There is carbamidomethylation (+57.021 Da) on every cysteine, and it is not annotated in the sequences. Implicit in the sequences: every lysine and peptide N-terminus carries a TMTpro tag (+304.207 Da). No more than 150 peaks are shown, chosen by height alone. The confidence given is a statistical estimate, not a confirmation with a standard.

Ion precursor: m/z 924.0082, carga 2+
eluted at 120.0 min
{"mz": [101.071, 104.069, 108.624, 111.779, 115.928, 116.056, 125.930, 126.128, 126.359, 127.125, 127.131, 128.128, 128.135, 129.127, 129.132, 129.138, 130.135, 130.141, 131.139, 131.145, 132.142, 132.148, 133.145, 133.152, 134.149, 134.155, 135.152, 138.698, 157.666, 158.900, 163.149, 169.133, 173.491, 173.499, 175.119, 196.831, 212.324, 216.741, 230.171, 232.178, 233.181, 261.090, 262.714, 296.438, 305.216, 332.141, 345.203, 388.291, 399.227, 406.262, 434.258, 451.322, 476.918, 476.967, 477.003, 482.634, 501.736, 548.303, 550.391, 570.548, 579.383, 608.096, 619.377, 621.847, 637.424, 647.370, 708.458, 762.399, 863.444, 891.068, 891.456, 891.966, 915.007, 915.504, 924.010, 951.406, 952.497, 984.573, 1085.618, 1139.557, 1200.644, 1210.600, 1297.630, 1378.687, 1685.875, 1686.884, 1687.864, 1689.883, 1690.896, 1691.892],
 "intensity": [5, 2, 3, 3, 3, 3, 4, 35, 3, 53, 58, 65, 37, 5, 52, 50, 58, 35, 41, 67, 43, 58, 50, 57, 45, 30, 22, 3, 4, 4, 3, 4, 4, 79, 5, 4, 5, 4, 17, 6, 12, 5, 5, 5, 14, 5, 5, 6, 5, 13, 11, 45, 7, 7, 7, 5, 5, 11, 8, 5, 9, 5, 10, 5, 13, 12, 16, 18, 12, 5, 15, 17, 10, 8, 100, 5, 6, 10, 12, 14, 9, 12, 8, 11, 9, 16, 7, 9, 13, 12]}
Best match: ENVDTFEASVK (0.99)
PTMs: only the fixed ones; Elemental formula: C69[13C]14H133N15[15N]4O27; Theoretical neutral mass: 1845.9969 Da; Share of listed intensity explained: 76%; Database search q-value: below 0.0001; Measured neutral mass: 1846.002 Da
Peak identities: 126.128: reporter ion, 127.125: reporter ion, 127.131: reporter ion, 128.128: reporter ion, 128.135: reporter ion, 129.127: reporter ion, 129.132: reporter ion, 129.138: reporter ion, 130.135: reporter ion, 130.141: reporter ion, 131.139: reporter ion, 131.145: reporter ion, 132.142: reporter ion, 132.148: reporter ion, 133.145: reporter ion, 133.152: reporter ion, 134.149: reporter ion, 134.155: reporter ion, 135.152: reporter ion, 305.216: cleaved tag, 406.262: a1, 434.258: b1, 451.322: y1, 548.303: b2, 550.391: y2, 619.377: a3, 637.424: y3, 647.370: b3, 708.458: y4, 762.399: b4, 863.444: b5, 915.007: prec-H2O++, 915.504: prec-H2O++ isotope, 924.010: prec++, 984.573: y6, 1085.618: y7, 1139.557: b7, 1200.644: y8, 1210.600: b8, 1297.630: b9, 1378.687: b10-H2O

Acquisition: This sample is of Mus musculus origin. The digest was prepared with trypsin. For these measurements the instrument was Orbitrap Fusion and fragmentation was done by HCD.